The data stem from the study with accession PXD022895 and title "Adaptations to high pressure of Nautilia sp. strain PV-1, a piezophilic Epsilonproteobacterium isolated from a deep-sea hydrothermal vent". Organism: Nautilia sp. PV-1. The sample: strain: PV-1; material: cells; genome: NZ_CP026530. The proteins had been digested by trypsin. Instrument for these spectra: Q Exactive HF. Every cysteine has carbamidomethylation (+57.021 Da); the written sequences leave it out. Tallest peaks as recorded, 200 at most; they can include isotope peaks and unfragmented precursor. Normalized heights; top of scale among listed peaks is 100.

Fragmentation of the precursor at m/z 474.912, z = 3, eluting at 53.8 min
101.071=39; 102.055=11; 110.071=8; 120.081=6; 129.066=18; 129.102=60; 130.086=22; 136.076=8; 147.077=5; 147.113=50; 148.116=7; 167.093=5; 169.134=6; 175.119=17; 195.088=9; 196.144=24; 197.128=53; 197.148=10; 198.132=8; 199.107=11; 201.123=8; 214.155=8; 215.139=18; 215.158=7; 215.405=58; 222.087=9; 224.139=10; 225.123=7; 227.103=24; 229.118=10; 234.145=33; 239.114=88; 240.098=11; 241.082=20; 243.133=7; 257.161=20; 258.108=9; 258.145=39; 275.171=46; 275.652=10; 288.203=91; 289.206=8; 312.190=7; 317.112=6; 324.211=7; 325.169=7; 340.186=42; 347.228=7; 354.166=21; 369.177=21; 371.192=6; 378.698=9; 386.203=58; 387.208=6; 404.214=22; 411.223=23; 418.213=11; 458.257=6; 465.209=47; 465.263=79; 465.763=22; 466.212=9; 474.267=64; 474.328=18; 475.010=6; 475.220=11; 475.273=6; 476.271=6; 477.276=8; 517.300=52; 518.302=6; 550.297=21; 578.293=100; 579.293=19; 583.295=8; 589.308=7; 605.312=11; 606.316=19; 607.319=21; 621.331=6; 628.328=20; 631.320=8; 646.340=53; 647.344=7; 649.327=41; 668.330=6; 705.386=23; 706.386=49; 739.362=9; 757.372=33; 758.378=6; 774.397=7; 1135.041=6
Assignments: no assignments
Interpretation: no reliable match